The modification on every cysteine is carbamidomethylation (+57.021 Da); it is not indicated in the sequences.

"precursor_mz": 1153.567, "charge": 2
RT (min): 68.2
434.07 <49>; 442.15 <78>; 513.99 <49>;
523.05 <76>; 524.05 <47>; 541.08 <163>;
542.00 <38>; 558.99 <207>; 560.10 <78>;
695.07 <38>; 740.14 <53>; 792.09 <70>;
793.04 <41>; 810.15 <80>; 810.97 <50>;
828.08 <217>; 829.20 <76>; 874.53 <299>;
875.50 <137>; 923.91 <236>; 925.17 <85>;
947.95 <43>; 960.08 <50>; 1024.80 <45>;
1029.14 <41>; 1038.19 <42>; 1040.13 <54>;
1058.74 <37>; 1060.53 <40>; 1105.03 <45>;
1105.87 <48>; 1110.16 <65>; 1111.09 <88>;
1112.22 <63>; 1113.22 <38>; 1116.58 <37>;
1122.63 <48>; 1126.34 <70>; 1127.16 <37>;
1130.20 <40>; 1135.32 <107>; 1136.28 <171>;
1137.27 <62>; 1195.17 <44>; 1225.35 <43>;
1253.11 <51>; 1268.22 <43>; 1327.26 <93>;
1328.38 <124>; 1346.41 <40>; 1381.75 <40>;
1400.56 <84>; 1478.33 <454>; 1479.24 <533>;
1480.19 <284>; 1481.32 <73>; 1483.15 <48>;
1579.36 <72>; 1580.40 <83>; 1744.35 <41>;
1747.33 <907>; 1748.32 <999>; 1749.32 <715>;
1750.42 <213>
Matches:
1. STAAEVPATPEVDNTFIETWK (confidence 85%)
PTMs: none; Formula: C103H156N24O36; Calculated monoisotopic mass: 2305.1114 Da; Explained intensity: 29%; Bonds covered: 6 of 20; Observed mass: 2305.119 Da; Specificity: one end was not made by the enzyme; Stretches of unproven order: S1-E5, P7-T9, E11-D13, N14-E18, T19-K21
Annotation:
434.07 <49> <y(3)>; 442.15 <78> <unknown>; 513.99 <49> <unknown>;
523.05 <76> <unknown>; 524.05 <47> <unknown>; 541.08 <163> <b(6)-H2O>;
542.00 <38> <b(6)-H2O iso1>; 558.99 <207> <b(6)>; 560.10 <78> <b(6) iso1>;
695.07 <38> <unknown>; 740.14 <53> <unknown>; 792.09 <70> <unknown>;
793.04 <41> <unknown>; 810.15 <80> <b(9)-H2O>; 810.97 <50> <b(9)-H2O iso1>;
828.08 <217> <b(9)>; 829.20 <76> <b(9) iso1>; 874.53 <299> <y(15)++>;
875.50 <137> <unknown>; 923.91 <236> <y(16)++>; 925.17 <85> <b(10)>;
947.95 <43> <unknown>; 960.08 <50> <unknown>; 1024.80 <45> <unknown>;
1029.14 <41> <unknown>; 1038.19 <42> <y(8)>; 1040.13 <54> <unknown>;
1058.74 <37> <unknown>; 1060.53 <40> <unknown>; 1105.03 <45> <unknown>;
1105.87 <48> <unknown>; 1110.16 <65> <unknown>; 1111.09 <88> <unknown>;
1112.22 <63> <unknown>; 1113.22 <38> <unknown>; 1116.58 <37> <unknown>;
1122.63 <48> <unknown>; 1126.34 <70> <unknown>; 1127.16 <37> <unknown>;
1130.20 <40> <unknown>; 1135.32 <107> <b(12)-H2O or y(9)-H2O>; 1136.28 <171> <y(9)-NH3>;
1137.27 <62> <y(9)-NH3 iso1>; 1195.17 <44> <unknown>; 1225.35 <43> <unknown>;
1253.11 <51> <unknown>; 1268.22 <43> <b(13)>; 1327.26 <93> <unknown>;
1328.38 <124> <unknown>; 1346.41 <40> <unknown>; 1381.75 <40> <unknown>;
1400.56 <84> <unknown>; 1478.33 <454> <y(12)>; 1479.24 <533> <unknown>;
1480.19 <284> <unknown>; 1481.32 <73> <unknown>; 1483.15 <48> <unknown>;
1579.36 <72> <unknown>; 1580.40 <83> <unknown>; 1744.35 <41> <unknown>;
1747.33 <907> <unknown>; 1748.32 <999> <unknown>; 1749.32 <715> <unknown>;
1750.42 <213> <unknown>

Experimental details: Protease: trypsin. Spectra were acquired by CID fragmentation. Fragment masses are of low resolution, good to about 0.5 m/z.